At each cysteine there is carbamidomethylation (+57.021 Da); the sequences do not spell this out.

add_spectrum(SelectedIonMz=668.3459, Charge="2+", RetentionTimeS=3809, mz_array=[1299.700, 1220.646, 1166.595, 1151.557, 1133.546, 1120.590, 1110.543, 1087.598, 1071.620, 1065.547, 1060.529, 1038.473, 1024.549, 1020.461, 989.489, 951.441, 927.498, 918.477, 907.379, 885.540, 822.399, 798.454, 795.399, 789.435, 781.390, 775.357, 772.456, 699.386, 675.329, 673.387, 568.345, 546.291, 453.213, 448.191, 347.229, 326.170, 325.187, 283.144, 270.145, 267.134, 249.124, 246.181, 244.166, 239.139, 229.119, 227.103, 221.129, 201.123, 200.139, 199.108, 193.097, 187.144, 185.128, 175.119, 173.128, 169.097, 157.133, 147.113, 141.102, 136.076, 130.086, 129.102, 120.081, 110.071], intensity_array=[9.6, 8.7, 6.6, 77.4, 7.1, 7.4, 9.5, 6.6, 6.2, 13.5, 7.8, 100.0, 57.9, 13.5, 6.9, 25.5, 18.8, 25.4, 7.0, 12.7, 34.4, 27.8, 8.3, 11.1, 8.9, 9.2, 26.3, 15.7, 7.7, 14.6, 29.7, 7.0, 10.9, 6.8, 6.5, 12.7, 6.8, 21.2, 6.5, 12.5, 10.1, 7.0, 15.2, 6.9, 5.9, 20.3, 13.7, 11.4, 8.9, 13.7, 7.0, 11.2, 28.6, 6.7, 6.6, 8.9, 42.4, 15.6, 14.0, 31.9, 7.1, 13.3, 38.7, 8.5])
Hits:
  AILSEFEREEL, probability 99%
PTMs: none | Formula: C59H94N14O21 | Mass error: +4.1 ppm | Intensity explained: 36% | Cleavages seen: 6 of 10
Assignments: {"120.081": "Imm-F", "157.133": "a2", "185.128": "b2", "546.291": "y4", "675.329": "y5", "822.399": "y6", "951.441": "y7", "1020.461": "y8-H2O", "1038.473": "y8", "1133.546": "y9-H2O", "1151.557": "y9"}

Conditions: The protease used was trypsin. Measured on Orbitrap Exploris 480.